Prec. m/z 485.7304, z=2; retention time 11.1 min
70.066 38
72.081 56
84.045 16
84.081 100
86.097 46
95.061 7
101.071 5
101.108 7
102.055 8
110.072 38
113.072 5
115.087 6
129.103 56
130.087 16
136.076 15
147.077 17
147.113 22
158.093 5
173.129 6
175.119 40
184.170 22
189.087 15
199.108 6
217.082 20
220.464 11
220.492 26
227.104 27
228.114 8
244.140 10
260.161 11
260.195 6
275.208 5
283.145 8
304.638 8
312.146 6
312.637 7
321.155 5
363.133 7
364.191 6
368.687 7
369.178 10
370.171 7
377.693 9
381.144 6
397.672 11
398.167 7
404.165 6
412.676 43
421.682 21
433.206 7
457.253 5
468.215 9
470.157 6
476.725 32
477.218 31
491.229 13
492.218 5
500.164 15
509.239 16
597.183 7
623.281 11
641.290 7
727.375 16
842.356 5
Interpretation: SEIDNVKK, carrying a calcium ion in place of two protons (+37.947 Da) at an undetermined site
Chance of being right: 90%
Also possible: none
Protein's organism: Homo sapiens
Peak identities: y1 = 147.11, y2 = 275.21, y5 = 641.29, y6++ = 377.69, b2 = 217.08, b5 = 597.18, b7++ = 412.68, y1-H2O = 129.10, y1-NH3 = 130.09, y5-H2O = 623.28, y5-H2O++ = 312.15, y5-NH3++ = 312.64, y6-H2O++ = 368.69, y6-NH3++ = 369.18, y7-H2O++ = 433.21, b7-NH3++ = 404.17, a2 = 189.09, precursor-H2O++ = 476.73, precursor-NH3++ = 477.22, Imm-V = 72.08, Imm-E-H2O = 84.05, Imm-K-NH3 = 84.08, Imm-L/I = 86.10, Imm-K = 101.11, Imm-E = 102.06

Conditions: Species of origin: Plasmodium falciparum 3D7. Sample conditions: material: parasite lysate (asexual erythrocytic stages); genotype: GFP-expressing control; treatment: GFP-Trap immunoprecipitation; time: asynchronous culture; medium: RPMI 1640-albumax with human erythrocytes; extract: GFP-Trap eluate, in-gel tryptic digest. The sample was digested using trypsin. MS instrument: Q Exactive HF | fragmentation: HCD.